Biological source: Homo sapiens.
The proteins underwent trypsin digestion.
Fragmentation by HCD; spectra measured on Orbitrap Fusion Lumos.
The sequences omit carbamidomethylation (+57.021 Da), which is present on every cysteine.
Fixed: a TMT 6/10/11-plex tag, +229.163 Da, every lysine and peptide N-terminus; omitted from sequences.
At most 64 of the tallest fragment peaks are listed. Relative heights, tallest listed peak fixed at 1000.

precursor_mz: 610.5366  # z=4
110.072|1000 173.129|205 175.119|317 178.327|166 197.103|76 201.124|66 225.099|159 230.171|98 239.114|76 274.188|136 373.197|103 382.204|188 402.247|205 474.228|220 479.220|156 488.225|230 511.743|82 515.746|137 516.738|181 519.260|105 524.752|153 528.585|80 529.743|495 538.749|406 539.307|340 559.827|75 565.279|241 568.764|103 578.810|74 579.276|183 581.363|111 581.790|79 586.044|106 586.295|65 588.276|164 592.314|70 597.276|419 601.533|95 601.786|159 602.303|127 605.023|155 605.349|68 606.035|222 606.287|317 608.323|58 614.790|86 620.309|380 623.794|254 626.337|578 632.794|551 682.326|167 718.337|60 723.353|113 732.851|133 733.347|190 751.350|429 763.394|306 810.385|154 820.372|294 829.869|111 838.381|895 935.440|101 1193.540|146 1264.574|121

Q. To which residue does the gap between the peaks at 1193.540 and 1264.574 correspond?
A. The observed gap, 71.034, agrees with the residue mass of alanine (A), 71.037.

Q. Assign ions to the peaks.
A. 175.12 y1 | 274.19 y2 | 402.25 y3 | 539.31 y4 | 626.34 y5 | 763.39 y6 | 382.20 y6²⁺ | 935.44 y8 | 511.74 y9²⁺ | 568.76 y11²⁺ | 1193.54 y12 | 597.28 y12²⁺ | 1264.57 y13 | 632.79 y13²⁺ | 682.33 y14²⁺ | 732.85 y15²⁺ | 519.26 b3 | 620.31 b4 | 751.35 b5 | 838.38 b6 | 488.23 b7²⁺ | 538.75 b8²⁺ | 588.28 b9²⁺ | 623.79 b10²⁺ | 608.32 y5-H2O | 373.20 y6-H2O²⁺ | 602.30 b4-H2O | 733.35 b5-H2O | 820.37 b6-H2O | 479.22 b7-H2O²⁺ | 529.74 b8-H2O²⁺ | 579.28 b9-H2O²⁺ | 614.79 b10-H2O²⁺ | 829.87 b16-H2O²⁺ | 592.31 a4 | 723.35 a5 | 810.39 a6 | 606.04 precursor-H2O⁴⁺ | 606.29 precursor-NH3⁴⁺ | 173.13 int TV-CO | 197.10 int SH-CO | 201.12 int TV | 225.10 int SH | 239.11 int HT | 110.07 Imm-H | 230.17 intact tag

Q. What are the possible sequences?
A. DSSTMSHTVAGGGSGDHSHQVR [confident, 99%]

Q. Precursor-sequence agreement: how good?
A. Theoretical m/z 610.5372; mass error -0.9 ppm.

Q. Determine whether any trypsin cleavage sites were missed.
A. None were missed.

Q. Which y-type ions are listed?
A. y1, y2, y3, y4, y5, y6, y8, y9, y11, y12, y13, y14 and y15.